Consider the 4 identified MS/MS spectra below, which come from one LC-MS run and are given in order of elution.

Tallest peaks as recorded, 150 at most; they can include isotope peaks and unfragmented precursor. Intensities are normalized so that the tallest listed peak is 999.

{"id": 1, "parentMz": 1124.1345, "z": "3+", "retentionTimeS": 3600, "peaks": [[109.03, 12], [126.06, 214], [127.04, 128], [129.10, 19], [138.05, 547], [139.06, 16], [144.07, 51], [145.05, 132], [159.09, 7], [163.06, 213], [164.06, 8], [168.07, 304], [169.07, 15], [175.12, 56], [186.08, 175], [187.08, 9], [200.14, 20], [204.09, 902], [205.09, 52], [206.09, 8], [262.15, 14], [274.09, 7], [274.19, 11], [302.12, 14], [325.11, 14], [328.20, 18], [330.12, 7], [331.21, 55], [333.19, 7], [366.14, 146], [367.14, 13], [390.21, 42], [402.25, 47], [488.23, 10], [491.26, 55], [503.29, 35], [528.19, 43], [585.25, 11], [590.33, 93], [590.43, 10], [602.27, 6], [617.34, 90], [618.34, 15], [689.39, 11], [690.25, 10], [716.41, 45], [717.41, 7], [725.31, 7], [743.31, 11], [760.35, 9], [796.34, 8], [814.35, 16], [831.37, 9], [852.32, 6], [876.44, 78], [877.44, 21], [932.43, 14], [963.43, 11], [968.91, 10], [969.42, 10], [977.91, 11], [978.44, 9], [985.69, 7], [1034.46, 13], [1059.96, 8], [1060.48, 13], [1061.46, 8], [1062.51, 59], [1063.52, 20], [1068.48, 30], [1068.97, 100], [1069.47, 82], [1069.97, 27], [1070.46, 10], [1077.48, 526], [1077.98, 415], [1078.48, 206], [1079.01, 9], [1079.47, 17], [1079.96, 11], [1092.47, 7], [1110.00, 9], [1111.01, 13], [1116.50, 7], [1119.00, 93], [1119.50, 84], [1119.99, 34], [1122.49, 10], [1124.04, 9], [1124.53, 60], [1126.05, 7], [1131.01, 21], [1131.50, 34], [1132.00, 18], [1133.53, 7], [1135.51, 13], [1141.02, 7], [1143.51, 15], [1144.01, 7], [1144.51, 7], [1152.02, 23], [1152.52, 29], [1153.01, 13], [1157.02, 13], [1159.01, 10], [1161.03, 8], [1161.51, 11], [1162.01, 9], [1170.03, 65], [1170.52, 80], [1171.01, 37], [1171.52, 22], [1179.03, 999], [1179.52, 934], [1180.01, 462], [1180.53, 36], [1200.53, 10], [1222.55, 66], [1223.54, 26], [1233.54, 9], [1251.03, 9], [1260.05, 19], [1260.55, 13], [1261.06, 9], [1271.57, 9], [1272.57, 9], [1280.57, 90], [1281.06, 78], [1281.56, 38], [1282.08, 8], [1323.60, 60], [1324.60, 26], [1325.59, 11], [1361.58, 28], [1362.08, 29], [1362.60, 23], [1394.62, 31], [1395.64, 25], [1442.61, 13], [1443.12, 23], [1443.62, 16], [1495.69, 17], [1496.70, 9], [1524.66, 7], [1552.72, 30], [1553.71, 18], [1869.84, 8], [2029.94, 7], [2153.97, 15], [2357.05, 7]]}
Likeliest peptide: AKQC(+57.02)N(+1216.42)GTATC(+57.02)WC(+57.02)VNTAGVR
Conf.: 90%
Other candidates: none
Calculated mass: 3369.3793 Da
Precursor neutral mass: 3369.382 Da
What each peak is: 1179.03 Y1^2+, 204.09 ox HexNAc, 138.05 ox HexNAc fragment, 1077.48 Y0^2+, 1077.98 Y0^2+ 13C, 168.07 ox HexNAc-2H2O, 1078.48 Y0^2+ 13C2, 186.08 ox HexNAc-H2O, 366.14 ox HexHexNAc, 1280.57 Y2^2+, 617.34 y6, 1281.06 Y2^2+ 13C, 876.44 y8, 1222.55 y10, 1323.60 y11, 1062.51 y9, 175.12 y1, 331.21 y3, 205.09 ox HexNAc 13C, 144.07 ox HexNAc fragment, 402.25 y4, 716.41 y7, 528.19 ox Hex2HexNAc, 1281.56 Y2^2+ 13C2, 503.29 y5, 1394.62 y12, 1552.72 y14, 1362.08 Y3^2+ 13C, 1361.58 Y3^2+, 1324.60 y11 13C, 1443.12 Y4^2+ 13C, 877.44 y8 13C, 1063.52 y9 13C, 200.14 b2, 1553.71 y14 13C, 328.20 b3, 1495.69 y13, 814.35 b8-17, 139.06 ox HexNAc fragment 13C, 1443.62 Y4^2+ 13C2, 618.34 y6 13C, 169.07 ox HexNAc-2H2O 13C, 2153.97 Y0, 932.43 b9, 1442.61 Y4^2+, 367.14 ox HexHexNAc 13C, 274.19 y2, 977.91 y17^2+, 743.31 b7-17, 585.25 b5-17, 488.23 b4, 1496.70 y13 13C, 187.08 ox HexNAc-H2O 13C, 206.09 ox HexNAc 13C2, 717.41 y7 13C

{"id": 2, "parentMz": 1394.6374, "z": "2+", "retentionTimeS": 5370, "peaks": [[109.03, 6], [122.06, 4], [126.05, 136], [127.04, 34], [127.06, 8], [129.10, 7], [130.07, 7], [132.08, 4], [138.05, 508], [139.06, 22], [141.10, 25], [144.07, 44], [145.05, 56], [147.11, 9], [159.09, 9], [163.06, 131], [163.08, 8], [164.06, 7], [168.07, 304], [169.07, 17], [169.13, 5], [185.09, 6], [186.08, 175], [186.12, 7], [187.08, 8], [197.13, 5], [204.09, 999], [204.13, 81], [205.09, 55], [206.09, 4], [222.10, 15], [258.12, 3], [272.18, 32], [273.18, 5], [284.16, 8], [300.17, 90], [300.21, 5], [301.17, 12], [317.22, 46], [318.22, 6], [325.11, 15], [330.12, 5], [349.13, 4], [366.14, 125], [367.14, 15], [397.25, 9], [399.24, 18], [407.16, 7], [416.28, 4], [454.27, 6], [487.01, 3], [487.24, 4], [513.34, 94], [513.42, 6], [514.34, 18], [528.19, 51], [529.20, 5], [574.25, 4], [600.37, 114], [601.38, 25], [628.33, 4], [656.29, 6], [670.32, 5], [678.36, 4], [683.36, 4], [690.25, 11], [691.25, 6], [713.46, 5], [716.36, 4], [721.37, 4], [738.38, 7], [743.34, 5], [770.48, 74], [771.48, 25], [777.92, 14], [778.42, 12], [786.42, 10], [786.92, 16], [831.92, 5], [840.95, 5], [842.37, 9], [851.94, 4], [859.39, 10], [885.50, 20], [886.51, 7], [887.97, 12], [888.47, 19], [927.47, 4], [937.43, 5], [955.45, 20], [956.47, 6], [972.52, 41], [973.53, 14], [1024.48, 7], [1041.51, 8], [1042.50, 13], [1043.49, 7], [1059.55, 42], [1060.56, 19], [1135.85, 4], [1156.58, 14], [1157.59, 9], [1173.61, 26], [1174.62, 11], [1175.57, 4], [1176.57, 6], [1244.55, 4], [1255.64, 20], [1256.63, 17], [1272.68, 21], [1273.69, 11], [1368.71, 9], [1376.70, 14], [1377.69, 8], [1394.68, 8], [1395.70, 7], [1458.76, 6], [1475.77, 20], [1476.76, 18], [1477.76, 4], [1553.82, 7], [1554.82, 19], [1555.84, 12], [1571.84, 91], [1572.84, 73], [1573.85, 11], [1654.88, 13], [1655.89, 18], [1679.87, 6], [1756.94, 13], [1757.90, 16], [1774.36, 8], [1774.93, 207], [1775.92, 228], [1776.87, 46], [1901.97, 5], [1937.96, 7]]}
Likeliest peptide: IWVN(+1216.42)SSDGISPVIGK
Conf.: 90%
Other candidates: none
Calculated mass: 2787.2584 Da
Precursor neutral mass: 2787.260 Da
What each peak is: 204.09 ox HexNAc, 138.05 ox HexNAc fragment, 168.07 ox HexNAc-2H2O, 1774.93 Y1, 186.08 ox HexNAc-H2O, 366.14 ox HexHexNAc, 600.37 y6, 513.34 y5, 1571.84 Y0, 300.17 b2, 204.13 y2, 770.48 y8, 1572.84 Y0 13C, 205.09 ox HexNAc 13C, 528.19 ox Hex2HexNAc, 317.22 y3, 144.07 ox HexNAc fragment, 1059.55 y11, 972.52 y10, 272.18 a2, 1173.61 y12, 771.48 y8 13C, 601.38 y6 13C, 139.06 ox HexNAc fragment 13C, 1272.68 y13, 885.50 y9, 955.45 b9-17, 1255.64 b12, 1060.56 y11 13C, 888.47 Y1^2+ 13C, 514.34 y5 13C, 399.24 b3, 169.07 ox HexNAc-2H2O 13C, 1256.63 b12 13C, 786.92 Y0^2+ 13C, 367.14 ox HexHexNAc 13C, 973.53 y10 13C, 301.17 b2 13C, 887.97 Y1^2+, 1573.85 Y0 13C2, 1273.69 y13 13C, 1174.62 y12 13C, 859.39 b8, 786.42 Y0^2+, 397.25 int ISPV, 284.16 int SPV, 129.10 y1-18, 886.51 y9 13C, 186.12 y2-18, 185.09 int SP, 318.22 y3 13C, 169.13 int PV-28, 197.13 int PV, 529.20 ox Hex2HexNAc 13C, 273.18 a2 13C

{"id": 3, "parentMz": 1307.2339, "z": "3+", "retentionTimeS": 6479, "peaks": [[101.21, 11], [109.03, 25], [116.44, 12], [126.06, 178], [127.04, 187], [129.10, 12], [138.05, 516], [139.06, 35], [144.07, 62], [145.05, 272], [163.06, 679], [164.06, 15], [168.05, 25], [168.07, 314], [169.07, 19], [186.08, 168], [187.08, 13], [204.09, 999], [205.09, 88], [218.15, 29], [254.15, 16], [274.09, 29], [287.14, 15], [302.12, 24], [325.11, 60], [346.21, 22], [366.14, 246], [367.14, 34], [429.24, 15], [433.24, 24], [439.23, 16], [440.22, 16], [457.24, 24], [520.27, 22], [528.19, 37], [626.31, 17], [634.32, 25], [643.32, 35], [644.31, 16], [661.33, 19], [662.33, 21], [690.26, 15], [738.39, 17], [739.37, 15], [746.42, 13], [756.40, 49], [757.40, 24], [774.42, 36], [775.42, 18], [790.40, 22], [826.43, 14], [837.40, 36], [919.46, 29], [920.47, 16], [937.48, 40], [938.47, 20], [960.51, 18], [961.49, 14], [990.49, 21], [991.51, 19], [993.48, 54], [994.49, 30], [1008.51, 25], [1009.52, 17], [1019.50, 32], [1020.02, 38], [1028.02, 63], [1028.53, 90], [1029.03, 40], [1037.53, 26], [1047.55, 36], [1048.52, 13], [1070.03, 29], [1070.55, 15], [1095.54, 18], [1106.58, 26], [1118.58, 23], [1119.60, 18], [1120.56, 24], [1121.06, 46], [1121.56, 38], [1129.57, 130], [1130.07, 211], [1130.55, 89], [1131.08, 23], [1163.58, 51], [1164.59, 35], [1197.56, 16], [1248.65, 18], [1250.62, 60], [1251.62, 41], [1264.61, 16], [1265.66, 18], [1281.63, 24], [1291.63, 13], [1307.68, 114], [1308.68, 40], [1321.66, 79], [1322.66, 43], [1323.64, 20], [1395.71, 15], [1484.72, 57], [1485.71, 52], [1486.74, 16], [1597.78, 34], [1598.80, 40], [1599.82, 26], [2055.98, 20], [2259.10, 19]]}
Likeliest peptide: GQTGLGFLYASGLGVN(+1864.63)SSQAK
Conf.: 90%
Other candidates: none
Calculated mass: 3918.6774 Da
Precursor neutral mass: 3918.680 Da
What each peak is: 204.09 ox HexNAc, 138.05 ox HexNAc fragment, 168.07 ox HexNAc-2H2O, 366.14 ox HexHexNAc, 1130.07 Y1^2+ 13C, 186.08 ox HexNAc-H2O, 1129.57 Y1^2+, 205.09 ox HexNAc 13C, 1028.02 Y0^2+, 144.07 ox HexNAc fragment, 756.40 b8-18, 1598.80 y16, 937.48 b9, 528.19 ox Hex2HexNAc, 774.42 b8, 1047.55 y11, 139.06 ox HexNAc fragment 13C, 643.32 b7-18, 367.14 ox HexHexNAc 13C, 218.15 y2, 919.46 b9-18, 1599.82 y16 13C, 634.32 y6, 1008.51 b10, 1281.63 y13, 433.24 y4, 757.40 b8-18 13C, 457.24 b5, 1118.58 y12, 346.21 y3, 520.27 y5, 790.40 y8, 990.49 b10-18, 938.47 b9 13C, 991.51 b10-17, 661.33 b7, 169.07 ox HexNAc-2H2O 13C, 960.51 y10, 1095.54 b11, 1265.66 b13, 775.42 b8 13C, 1009.52 b10 13C, 644.31 b7-17, 439.23 b5-18, 1264.61 y13-17, 440.22 b5-17, 920.47 b9-18 13C, 287.14 b3, 429.24 a5, 187.08 ox HexNAc-H2O 13C, 746.42 a8, 129.10 y1-18

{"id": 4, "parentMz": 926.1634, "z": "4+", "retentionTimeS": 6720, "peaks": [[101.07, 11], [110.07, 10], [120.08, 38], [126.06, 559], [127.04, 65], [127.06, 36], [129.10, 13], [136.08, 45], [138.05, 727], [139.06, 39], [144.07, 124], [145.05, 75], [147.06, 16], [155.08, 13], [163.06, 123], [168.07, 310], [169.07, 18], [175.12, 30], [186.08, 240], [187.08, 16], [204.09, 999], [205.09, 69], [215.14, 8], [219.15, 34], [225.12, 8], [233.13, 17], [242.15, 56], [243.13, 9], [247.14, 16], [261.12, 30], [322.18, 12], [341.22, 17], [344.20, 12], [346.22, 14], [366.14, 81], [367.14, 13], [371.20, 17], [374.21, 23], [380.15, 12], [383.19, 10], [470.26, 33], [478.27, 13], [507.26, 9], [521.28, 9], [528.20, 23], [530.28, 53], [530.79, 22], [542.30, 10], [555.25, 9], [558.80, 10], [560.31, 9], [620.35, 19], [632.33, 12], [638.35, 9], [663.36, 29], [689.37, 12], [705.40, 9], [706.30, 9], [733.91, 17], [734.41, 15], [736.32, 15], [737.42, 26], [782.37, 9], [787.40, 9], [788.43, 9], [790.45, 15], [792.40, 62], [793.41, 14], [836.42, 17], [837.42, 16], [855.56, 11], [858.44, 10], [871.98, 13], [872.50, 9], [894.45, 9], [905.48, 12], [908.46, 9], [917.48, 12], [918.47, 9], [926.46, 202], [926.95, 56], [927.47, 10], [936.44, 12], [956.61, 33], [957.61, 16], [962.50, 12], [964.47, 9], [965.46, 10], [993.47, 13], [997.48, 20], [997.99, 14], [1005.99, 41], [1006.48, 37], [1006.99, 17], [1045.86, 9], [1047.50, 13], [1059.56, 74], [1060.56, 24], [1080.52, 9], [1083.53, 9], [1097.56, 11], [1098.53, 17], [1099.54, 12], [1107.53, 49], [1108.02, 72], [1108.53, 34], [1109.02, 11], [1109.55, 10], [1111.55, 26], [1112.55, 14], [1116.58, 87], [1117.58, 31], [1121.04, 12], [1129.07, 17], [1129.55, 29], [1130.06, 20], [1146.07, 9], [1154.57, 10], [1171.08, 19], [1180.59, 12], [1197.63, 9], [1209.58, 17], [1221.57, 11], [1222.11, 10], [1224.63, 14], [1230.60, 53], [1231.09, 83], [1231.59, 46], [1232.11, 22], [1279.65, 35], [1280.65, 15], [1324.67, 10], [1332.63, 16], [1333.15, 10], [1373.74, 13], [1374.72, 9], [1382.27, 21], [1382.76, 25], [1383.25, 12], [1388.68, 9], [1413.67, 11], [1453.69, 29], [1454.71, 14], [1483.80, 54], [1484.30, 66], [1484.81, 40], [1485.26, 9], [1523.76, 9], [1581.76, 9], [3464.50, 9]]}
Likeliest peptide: VFPYISVMVNNGSLSYDHSK, glycosylated (about 1445 Da of glycan, composition uncertain)
Conf.: 90%
Other candidates: none
Precursor neutral mass: 3700.624 Da
What each peak is: 204.09 ox HexNAc, 138.05 ox HexNAc fragment, 168.07 ox HexNAc-2H2O, 186.08 ox HexNAc-H2O, 144.07 ox HexNAc fragment, 1231.09 Y1^2+ 13C, 366.14 ox HexHexNAc, 205.09 ox HexNAc 13C, 1230.60 Y1^2+, 1107.53 y10, 1231.59 Y1^2+ 13C2, 136.08 imm Y, 1005.99 y18^2+, 139.06 ox HexNAc fragment 13C, 120.08 imm F, 1006.48 y18^2+ 13C, 1108.53 y10 13C, 219.15 a2, 261.12 int PY, 374.21 int PYI, 528.20 ox Hex2HexNAc, 997.48 y18-17^2+, 620.35 b5, 169.07 ox HexNAc-2H2O 13C, 371.20 y3, 1006.99 y18^2+ 13C2, 1129.07 Y0^2+, 233.13 int PY-28, 247.14 b2, 187.08 ox HexNAc-H2O 13C, 736.32 y6, 997.99 y18-17^2+ 13C, 993.47 y9, 129.10 y1-18, 367.14 ox HexHexNAc 13C, 1047.50 b19-17^2+, 344.20 b3, 689.37 b6-18, 936.44 y8, 1221.57 y11, 110.07 imm H, 521.28 int FPYI, 560.31 int PYISV

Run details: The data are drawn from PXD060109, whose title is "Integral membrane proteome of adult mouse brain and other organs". organism=Mus musculus. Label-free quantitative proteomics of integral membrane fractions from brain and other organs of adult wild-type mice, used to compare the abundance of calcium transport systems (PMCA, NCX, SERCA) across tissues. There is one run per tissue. The sample: genotype: wild type; material: intestine; extract: integral membrane fraction (carbonate-extracted); time: adult. Proteins were proteolysed with trypsin.